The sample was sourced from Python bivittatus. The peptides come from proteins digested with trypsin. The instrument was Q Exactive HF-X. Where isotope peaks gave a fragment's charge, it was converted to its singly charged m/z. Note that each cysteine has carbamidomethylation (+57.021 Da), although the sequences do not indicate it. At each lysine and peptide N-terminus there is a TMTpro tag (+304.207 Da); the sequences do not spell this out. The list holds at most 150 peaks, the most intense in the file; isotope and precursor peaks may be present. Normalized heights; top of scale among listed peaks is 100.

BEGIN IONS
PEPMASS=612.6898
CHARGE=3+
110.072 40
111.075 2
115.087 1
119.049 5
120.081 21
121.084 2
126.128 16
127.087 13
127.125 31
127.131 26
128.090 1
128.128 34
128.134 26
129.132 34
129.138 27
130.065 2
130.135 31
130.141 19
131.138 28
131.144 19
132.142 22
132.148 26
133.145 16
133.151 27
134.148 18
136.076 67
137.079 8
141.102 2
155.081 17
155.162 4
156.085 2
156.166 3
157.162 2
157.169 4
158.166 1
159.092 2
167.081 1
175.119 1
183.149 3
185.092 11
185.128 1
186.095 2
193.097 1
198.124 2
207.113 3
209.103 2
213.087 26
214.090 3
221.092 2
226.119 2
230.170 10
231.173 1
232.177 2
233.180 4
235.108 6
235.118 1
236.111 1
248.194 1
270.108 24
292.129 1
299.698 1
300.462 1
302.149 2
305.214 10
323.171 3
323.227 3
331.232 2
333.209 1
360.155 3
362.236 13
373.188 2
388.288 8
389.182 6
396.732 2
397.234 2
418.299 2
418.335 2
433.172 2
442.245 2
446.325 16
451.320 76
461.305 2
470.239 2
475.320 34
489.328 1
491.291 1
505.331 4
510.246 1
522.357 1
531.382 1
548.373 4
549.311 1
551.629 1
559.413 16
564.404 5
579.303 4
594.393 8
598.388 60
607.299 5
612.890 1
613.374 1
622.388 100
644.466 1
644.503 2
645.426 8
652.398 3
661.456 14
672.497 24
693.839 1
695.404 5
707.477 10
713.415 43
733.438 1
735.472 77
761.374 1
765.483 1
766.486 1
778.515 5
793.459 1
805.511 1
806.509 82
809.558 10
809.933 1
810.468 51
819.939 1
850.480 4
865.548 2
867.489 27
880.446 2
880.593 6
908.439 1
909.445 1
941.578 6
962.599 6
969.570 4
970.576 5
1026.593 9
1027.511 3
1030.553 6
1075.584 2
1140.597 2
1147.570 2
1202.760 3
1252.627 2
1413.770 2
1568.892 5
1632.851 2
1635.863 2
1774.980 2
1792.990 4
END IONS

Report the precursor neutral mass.
Subtract 1.00728 from the m/z and multiply the result by 3: 1835.048 Da.

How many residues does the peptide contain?
Its length is 11 residues.

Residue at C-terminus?
Lysine (K).

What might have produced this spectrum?
GIFLAYGPDFK 0.99

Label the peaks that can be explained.
m/z 451.32: y1
m/z 598.39: y2
m/z 299.70: y2++
m/z 713.42: y3
m/z 810.47: y4
m/z 867.49: y5
m/z 1030.55: y6
m/z 362.24: b1
m/z 475.32: b2
m/z 622.39: b3
m/z 735.47: b4
m/z 806.51: b5
m/z 969.57: b6
m/z 1026.59: b7
m/z 695.40: y3-H2O
m/z 396.73: y4-H2O++
m/z 594.39: a3
m/z 707.48: a4
m/z 778.52: a5
m/z 941.58: a6
m/z 127.09: GP-CO internal
m/z 155.08: GP internal
m/z 185.09: PD-CO internal
m/z 185.13: LA internal
m/z 193.10: YG-CO internal
m/z 207.11: AY-CO internal
m/z 213.09: PD internal
m/z 221.09: YG internal
m/z 235.11: AY internal
m/z 270.11: GPD internal
m/z 292.13: AYG internal
m/z 360.16: PDF internal
m/z 389.18: AYGP internal
m/z 433.17: YGPD internal
m/z 120.08: immonium F
m/z 136.08: immonium Y
m/z 305.21: cleaved tag
m/z 126.13: reporter
m/z 127.13: reporter
m/z 127.13: reporter
m/z 128.13: reporter
m/z 128.13: reporter
m/z 129.13: reporter
m/z 129.14: reporter
m/z 130.14: reporter
m/z 130.14: reporter
m/z 131.14: reporter
m/z 131.14: reporter
m/z 132.14: reporter
m/z 132.15: reporter
m/z 133.15: reporter
m/z 133.15: reporter
m/z 134.15: reporter
m/z 121.08: immonium F M+1
m/z 128.09: GP-CO internal M+1
m/z 137.08: immonium Y M+1
m/z 156.09: GP internal M+1
m/z 186.10: PD-CO internal M+1
m/z 214.09: PD internal M+1
m/z 236.11: AY internal M+1